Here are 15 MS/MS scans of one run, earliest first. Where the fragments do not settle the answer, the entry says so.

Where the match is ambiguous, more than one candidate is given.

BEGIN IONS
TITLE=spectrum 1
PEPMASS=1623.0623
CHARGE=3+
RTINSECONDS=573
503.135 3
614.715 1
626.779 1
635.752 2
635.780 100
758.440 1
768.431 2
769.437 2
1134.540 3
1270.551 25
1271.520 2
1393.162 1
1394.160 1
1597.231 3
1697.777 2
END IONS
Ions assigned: none made
Matches: no reliable match

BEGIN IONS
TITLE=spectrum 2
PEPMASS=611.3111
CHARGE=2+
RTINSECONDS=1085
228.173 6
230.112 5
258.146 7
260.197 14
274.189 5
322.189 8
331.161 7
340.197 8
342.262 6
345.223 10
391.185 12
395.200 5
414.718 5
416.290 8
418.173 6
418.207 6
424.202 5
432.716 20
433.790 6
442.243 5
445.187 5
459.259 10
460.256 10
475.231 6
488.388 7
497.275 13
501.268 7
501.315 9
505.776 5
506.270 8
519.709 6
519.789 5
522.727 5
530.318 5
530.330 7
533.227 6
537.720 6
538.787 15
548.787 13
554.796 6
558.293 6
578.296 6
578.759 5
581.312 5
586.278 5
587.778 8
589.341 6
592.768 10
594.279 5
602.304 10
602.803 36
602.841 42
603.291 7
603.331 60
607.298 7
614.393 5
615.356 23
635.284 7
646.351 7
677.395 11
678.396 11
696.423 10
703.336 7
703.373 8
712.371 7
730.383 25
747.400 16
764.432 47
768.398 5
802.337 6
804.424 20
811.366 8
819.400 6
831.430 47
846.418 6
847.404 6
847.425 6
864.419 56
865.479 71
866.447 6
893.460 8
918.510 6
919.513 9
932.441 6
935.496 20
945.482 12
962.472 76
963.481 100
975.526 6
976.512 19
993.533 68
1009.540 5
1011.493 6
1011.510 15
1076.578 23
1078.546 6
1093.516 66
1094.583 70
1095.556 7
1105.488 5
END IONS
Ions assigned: [(962.472, "y(8)"), (1093.516, "y(9)"), (831.430, "y(7)"), (602.803, "precursor-NH3²⁺"), (730.383, "y(6)"), (615.356, "y(5)"), (391.185, "b(3)"), (602.304, "precursor-H2O²⁺"), (501.315, "y(4)"), (712.371, "y(6)-H2O"), (418.173, "b(7)²⁺"), (274.189, "y(2)")]
Matches:
- KMMTDNNLVR, 98%
Modifications: none

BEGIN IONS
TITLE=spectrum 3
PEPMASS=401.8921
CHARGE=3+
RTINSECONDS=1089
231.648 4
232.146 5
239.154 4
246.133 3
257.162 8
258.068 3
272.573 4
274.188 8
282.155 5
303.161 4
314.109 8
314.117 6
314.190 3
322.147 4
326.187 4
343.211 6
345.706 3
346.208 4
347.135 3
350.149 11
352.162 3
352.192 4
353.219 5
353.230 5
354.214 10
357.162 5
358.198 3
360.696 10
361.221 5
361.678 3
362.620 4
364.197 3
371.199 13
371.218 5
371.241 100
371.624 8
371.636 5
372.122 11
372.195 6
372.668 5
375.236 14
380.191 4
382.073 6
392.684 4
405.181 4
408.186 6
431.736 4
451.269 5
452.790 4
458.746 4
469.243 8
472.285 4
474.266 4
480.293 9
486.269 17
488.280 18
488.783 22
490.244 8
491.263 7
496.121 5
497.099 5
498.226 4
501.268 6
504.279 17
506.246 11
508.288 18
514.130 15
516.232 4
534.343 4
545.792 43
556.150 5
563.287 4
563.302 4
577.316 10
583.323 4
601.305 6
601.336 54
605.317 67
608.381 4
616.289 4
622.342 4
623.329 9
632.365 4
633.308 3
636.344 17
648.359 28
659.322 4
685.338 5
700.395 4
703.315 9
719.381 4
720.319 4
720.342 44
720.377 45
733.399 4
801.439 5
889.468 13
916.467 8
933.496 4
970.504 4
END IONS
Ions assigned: [(371.241, "y(3)"), (605.317, "y(5)-H2O"), (720.377, "y(6)"), (545.792, "y(9)²⁺"), (488.783, "y(8)²⁺ 13C"), (488.280, "y(8)²⁺"), (486.269, "y(4)"), (506.246, "int RPHD"), (350.149, "int PHD"), (354.214, "y(3)-NH3"), (360.696, "y(6)²⁺"), (623.329, "y(5)"), (274.188, "y(2)"), (257.162, "y(2)-NH3"), (469.243, "y(4)-NH3"), (353.230, "y(3)-H2O"), (700.395, "b(6)-H2O"), (303.161, "y(5)-H2O²⁺"), (364.197, "y(9)³⁺")]
Matches:
- LDVRPHDPVR, 50%
- IDVRPHDPVR, 50%

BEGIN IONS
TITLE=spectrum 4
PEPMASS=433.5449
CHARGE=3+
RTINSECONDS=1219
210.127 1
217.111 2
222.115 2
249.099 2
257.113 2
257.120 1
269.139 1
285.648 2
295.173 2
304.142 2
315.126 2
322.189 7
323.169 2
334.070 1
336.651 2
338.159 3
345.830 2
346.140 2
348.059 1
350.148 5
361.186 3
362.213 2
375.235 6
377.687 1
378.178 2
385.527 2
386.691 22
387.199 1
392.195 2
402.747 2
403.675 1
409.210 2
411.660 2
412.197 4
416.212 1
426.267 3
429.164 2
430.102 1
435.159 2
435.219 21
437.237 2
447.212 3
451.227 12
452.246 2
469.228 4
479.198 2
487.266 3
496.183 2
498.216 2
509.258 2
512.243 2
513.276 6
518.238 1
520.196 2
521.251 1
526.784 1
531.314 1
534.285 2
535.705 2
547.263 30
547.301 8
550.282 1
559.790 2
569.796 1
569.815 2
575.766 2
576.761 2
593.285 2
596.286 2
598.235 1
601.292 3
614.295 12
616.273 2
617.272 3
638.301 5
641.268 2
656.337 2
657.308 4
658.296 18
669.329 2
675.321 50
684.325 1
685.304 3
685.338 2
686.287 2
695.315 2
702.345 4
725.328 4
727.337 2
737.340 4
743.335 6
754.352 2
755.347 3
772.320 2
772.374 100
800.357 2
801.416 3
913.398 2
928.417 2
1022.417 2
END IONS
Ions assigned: none made
Matches: no reliable match

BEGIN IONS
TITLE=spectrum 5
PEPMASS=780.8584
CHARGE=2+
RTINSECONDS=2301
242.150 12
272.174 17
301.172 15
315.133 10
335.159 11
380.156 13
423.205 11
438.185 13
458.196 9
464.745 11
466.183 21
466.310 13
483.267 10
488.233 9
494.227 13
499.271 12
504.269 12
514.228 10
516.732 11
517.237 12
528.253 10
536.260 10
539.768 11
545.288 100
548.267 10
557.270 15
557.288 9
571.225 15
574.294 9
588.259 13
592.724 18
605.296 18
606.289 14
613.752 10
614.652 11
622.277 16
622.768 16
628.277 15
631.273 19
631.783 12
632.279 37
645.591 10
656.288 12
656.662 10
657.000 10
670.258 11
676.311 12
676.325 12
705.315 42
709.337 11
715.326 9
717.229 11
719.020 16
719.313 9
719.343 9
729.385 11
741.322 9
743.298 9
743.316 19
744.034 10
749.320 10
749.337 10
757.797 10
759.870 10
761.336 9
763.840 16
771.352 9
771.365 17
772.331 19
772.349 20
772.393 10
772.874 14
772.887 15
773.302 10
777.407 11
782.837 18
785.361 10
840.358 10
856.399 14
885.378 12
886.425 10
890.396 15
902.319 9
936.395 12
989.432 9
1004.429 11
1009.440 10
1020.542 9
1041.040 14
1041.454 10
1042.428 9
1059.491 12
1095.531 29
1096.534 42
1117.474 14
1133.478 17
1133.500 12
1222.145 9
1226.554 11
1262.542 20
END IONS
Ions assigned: [(545.288, "y(4)"), (705.315, "y(5)"), (772.349, "precursor-NH3²⁺"), (631.273, "y(10)²⁺"), (272.174, "a(2)"), (1133.478, "y(9)"), (622.277, "y(10)-H2O²⁺"), (622.768, "y(10)-NH3²⁺"), (557.270, "b(4)"), (890.396, "y(7)"), (856.399, "b(7)"), (1004.429, "y(8)"), (1226.554, "b(10)"), (785.361, "b(6)"), (528.253, "y(4)-NH3")]
Matches:
- WLQENNAC[Carbamidomethyl]PIC[Carbamidomethyl]R, 95%
Modifications: carbamidomethylation on C8 and carbamidomethylation on C11

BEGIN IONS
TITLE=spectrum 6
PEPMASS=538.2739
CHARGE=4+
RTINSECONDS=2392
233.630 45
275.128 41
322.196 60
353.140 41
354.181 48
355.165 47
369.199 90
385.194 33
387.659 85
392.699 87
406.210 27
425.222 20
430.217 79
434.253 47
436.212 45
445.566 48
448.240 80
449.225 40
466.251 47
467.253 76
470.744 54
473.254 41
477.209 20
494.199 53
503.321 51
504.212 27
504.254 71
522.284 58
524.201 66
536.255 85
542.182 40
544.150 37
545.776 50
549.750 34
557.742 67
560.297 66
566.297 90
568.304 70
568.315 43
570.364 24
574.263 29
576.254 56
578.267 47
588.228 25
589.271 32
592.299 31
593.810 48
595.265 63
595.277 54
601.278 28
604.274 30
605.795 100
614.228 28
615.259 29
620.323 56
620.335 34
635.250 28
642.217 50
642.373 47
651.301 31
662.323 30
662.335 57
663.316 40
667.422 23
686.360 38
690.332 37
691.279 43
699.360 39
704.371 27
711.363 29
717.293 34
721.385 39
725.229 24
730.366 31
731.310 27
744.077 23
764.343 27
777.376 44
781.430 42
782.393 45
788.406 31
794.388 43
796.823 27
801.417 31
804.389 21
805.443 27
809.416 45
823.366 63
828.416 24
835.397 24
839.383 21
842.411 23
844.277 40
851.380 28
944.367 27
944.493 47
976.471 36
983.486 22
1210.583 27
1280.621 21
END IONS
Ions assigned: [(605.795, "b(10)²⁺"), (369.199, "y(3)"), (448.240, "y(4)-H2O"), (662.335, "b(11)²⁺"), (466.251, "y(4)"), (233.630, "y(4)²⁺"), (782.393, "b(7)-H2O"), (809.416, "y(7)-H2O"), (275.128, "b(2)"), (449.225, "y(4)-NH3"), (699.360, "b(6)"), (730.366, "y(6)"), (1210.583, "b(10)")]
Matches:
- HHIDPVTHC[Carbamidomethyl]LLPYTPHGR, 55%

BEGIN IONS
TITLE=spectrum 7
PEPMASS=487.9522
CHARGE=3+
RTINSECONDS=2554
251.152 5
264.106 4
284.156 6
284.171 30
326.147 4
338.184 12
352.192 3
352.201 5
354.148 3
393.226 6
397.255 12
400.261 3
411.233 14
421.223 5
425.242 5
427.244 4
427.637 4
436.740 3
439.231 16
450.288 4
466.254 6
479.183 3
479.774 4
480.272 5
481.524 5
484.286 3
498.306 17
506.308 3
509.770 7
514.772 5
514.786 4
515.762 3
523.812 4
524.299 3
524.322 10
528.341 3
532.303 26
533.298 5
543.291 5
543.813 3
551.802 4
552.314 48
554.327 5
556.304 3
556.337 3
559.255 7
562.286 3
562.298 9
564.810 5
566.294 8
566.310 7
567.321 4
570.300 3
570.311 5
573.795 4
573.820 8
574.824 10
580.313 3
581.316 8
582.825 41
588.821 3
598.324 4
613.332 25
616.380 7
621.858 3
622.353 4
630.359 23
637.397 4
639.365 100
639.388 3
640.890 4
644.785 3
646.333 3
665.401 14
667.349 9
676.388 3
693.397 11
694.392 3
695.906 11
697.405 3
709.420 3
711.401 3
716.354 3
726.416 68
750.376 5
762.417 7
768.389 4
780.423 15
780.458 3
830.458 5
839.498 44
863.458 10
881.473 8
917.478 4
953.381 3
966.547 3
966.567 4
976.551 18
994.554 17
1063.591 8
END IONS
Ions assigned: [(639.365, "y(11)²⁺"), (582.825, "y(10)²⁺"), (284.171, "y(2)"), (532.303, "y(9)²⁺"), (613.332, "y(5)"), (630.359, "y(11)-H2O²⁺"), (498.306, "y(4)"), (397.255, "y(3)"), (695.906, "y(12)²⁺"), (573.820, "y(10)-H2O²⁺"), (1063.591, "y(9)"), (533.298, "b(10)²⁺"), (352.201, "int THL"), (694.392, "y(6)-H2O"), (524.299, "b(10)-H2O²⁺")]
Matches:
- AILTTHLVDTIHK, 95%
Modifications: none

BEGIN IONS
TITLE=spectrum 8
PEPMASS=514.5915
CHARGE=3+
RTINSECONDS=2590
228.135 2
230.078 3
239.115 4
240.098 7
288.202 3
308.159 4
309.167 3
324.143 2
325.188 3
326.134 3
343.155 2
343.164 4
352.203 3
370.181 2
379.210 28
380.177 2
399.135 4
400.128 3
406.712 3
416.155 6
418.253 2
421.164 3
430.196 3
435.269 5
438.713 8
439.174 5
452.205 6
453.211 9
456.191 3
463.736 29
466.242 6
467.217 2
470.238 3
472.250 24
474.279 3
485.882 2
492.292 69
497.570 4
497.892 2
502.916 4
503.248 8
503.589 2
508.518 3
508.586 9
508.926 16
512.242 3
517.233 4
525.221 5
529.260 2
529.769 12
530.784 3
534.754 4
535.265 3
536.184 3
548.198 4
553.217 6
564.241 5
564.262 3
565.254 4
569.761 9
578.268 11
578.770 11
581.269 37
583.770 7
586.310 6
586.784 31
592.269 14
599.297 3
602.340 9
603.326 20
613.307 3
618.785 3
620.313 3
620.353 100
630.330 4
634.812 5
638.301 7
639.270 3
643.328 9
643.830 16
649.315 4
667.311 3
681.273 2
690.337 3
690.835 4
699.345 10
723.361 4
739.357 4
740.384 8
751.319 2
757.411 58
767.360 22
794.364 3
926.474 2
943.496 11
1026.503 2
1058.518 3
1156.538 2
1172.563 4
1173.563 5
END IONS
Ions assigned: none made
Matches: not identified

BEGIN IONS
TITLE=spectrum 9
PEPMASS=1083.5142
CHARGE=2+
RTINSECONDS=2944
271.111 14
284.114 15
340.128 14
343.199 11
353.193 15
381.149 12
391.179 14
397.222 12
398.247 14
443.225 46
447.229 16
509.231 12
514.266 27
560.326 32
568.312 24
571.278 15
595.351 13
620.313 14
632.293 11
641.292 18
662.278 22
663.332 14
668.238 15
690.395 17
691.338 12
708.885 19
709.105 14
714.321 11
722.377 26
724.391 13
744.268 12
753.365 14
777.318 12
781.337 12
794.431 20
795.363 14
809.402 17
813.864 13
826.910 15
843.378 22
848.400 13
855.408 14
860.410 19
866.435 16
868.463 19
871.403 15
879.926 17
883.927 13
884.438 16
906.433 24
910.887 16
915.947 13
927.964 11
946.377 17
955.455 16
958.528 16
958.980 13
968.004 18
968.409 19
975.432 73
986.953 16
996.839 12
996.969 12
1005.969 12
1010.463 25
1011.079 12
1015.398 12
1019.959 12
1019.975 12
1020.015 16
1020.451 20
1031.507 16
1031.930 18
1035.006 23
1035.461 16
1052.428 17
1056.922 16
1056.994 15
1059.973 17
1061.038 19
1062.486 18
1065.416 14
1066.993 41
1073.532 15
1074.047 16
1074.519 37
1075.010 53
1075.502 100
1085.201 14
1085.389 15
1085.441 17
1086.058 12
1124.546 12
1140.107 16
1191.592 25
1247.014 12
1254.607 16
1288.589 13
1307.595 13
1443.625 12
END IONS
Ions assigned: none made
Matches: no reliable match

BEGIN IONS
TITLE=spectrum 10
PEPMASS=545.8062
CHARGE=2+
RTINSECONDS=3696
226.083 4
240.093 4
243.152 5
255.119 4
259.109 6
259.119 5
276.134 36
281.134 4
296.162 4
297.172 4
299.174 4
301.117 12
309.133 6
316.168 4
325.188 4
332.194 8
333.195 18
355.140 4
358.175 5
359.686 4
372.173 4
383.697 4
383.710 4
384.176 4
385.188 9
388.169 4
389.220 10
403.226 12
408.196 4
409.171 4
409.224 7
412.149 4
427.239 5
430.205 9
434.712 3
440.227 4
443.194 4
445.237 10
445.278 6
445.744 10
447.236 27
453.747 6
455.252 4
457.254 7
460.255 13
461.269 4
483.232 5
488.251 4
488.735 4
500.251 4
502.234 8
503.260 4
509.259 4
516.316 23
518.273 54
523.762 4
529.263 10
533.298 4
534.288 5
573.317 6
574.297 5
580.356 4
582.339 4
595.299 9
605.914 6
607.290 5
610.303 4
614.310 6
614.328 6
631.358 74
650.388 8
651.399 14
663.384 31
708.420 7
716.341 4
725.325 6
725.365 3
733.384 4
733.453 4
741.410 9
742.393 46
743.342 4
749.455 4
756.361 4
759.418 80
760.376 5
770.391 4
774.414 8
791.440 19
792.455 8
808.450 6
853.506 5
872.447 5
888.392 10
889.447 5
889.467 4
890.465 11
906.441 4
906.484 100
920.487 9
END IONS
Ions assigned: [(906.484, "y(7)"), (759.418, "y(6)"), (631.358, "y(5)"), (518.273, "y(4)"), (742.393, "y(6)-NH3"), (276.134, "int FQ"), (447.236, "y(3)"), (333.195, "y(2)"), (460.255, "b(4)"), (445.237, "y(7)-NH3²⁺"), (389.220, "int IFQ"), (430.205, "y(3)-NH3"), (332.194, "b(3)"), (453.747, "y(7)²⁺"), (614.328, "y(5)-NH3"), (299.174, "int IAN"), (316.168, "y(2)-NH3")]
Matches:
- AIFQIANWK, 95%
Modifications: none

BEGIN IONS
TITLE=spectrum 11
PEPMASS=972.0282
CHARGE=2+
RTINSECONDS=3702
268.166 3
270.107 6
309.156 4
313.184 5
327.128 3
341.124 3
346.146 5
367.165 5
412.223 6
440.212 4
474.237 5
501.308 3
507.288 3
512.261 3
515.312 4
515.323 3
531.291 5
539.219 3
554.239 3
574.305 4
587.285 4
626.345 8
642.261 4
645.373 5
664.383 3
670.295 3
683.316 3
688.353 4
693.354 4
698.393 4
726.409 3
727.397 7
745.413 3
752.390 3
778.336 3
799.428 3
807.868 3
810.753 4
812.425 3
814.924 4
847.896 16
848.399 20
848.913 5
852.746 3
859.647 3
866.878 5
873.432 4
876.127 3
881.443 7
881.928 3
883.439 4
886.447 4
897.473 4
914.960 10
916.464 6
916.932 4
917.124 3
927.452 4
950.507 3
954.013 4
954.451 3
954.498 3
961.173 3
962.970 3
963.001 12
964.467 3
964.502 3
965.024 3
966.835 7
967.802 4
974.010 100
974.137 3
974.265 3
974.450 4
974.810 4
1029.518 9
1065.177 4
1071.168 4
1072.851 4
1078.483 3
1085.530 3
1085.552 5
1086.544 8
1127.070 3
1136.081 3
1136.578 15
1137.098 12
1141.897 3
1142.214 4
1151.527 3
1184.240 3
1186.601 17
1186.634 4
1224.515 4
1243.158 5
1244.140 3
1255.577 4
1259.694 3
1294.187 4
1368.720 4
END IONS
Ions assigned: none made
Matches: not identified

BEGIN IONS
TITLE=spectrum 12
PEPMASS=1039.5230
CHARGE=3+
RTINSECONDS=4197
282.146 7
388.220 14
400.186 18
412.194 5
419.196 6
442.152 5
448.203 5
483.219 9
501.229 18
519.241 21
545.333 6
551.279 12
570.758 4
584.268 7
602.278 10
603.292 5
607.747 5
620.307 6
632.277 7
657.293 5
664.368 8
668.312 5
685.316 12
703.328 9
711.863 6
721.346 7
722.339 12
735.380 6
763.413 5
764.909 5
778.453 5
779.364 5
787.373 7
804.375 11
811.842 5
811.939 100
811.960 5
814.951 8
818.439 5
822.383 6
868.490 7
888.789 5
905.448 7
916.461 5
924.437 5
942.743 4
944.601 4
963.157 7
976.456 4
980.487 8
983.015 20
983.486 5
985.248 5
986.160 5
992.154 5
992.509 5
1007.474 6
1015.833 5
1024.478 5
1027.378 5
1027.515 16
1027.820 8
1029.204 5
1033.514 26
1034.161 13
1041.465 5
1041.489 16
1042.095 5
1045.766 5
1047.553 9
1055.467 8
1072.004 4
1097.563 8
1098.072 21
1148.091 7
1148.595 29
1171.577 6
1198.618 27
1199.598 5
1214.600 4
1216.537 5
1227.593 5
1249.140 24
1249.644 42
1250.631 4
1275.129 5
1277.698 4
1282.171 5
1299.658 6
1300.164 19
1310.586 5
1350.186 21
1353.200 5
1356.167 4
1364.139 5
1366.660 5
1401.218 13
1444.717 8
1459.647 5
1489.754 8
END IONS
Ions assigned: none made
Matches: unidentified

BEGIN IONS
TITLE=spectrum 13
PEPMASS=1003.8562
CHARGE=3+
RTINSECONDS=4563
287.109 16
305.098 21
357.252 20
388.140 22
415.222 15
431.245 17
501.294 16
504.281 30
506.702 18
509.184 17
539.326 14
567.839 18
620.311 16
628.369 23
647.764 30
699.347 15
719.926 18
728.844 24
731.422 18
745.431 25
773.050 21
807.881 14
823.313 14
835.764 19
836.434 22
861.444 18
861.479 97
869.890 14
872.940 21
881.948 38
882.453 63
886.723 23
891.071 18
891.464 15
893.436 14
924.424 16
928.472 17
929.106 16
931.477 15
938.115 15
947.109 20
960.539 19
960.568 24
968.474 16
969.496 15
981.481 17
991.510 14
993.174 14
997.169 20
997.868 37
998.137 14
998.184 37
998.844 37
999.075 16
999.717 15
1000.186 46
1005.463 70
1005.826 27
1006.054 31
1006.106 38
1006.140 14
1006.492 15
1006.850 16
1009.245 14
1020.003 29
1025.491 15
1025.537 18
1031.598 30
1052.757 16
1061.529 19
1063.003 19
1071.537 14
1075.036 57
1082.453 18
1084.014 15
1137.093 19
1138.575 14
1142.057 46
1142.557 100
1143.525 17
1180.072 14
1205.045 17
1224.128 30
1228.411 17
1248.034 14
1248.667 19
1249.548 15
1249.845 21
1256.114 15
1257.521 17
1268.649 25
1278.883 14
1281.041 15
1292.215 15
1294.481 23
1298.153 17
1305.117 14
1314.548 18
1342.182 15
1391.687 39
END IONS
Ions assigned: none made
Matches: unassigned

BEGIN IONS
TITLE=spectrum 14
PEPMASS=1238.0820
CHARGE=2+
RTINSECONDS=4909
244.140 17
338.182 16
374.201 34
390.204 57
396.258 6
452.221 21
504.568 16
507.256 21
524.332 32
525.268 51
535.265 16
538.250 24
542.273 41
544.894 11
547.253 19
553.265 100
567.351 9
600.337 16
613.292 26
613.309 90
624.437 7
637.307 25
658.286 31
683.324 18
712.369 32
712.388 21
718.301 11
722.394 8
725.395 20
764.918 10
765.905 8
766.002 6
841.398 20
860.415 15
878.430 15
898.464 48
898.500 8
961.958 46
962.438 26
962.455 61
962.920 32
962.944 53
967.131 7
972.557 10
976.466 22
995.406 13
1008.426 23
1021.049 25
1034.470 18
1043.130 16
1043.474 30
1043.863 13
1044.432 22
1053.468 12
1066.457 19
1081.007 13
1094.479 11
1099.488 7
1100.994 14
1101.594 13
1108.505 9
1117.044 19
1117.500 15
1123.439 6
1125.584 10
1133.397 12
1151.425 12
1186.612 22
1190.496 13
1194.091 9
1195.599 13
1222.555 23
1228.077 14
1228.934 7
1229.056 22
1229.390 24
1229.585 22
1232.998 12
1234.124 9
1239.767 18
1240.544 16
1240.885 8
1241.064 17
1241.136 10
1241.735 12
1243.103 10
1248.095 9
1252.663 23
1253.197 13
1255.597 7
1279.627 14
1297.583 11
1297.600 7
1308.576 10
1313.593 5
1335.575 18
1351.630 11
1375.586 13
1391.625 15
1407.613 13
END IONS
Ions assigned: [(553.265, "b(4)"), (613.309, "y(5)"), (962.455, "y(17)²⁺ 13C"), (390.204, "b(3)"), (525.268, "a(4)"), (961.958, "y(17)²⁺"), (542.273, "y(4)"), (712.369, "y(6)"), (1043.474, "y(18)²⁺"), (1229.056, "precursor-H2O²⁺"), (1034.470, "y(18)-H2O²⁺"), (338.182, "y(2)"), (878.430, "b(7)"), (860.415, "b(7)-H2O"), (1351.630, "y(12)-NH3"), (1108.505, "y(19)-NH3²⁺")]
Matches:
- EIFYPVEDNDENLGQVAFGYR, 65%

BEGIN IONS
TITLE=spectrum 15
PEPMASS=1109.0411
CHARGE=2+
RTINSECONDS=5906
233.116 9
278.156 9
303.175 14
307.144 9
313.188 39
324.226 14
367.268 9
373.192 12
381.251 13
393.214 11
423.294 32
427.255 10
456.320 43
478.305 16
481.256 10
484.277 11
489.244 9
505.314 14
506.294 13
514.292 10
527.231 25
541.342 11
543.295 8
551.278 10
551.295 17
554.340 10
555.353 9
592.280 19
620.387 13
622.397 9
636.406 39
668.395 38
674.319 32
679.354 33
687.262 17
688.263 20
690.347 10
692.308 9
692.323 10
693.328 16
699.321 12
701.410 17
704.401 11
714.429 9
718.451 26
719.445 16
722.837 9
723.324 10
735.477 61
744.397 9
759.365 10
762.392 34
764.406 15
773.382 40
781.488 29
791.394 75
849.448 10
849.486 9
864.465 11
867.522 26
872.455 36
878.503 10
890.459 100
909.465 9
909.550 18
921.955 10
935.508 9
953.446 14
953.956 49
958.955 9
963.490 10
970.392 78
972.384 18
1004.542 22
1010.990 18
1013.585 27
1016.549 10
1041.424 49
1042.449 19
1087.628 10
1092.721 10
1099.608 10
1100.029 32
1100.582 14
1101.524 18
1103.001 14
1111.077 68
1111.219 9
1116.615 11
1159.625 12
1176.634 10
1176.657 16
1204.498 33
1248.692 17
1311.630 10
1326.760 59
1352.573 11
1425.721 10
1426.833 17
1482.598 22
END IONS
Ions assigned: [(970.392, "y(7)"), (1041.424, "y(8)"), (1204.498, "y(9)"), (1100.029, "precursor-H2O²⁺"), (527.231, "y(4)"), (1482.598, "y(11)"), (687.262, "y(5)"), (1176.634, "b(10)"), (849.448, "b(8)-NH3"), (307.144, "y(2)")]
Matches:
- QPLPSLVMFYAPWC[Carbamidomethyl]GYC[Carbamidomethyl]K, 30%
Further peaks fit a co-eluting peptide: AYLDQTVVPILLQGMSQLAR [z=2] - b(6) 692.323, y(7) 762.392, b(7) 791.394, b(8) 890.459, y(12) 1326.760

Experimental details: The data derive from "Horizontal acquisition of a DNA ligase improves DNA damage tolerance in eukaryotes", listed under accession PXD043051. Species: Adineta vaga. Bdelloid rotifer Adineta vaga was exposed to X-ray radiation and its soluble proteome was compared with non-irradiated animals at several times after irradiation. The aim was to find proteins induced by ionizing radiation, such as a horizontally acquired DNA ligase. Sample details: material: whole animal soluble protein extract. The digestion used trypsin. Instrument of acquisition: timsTOF Pro.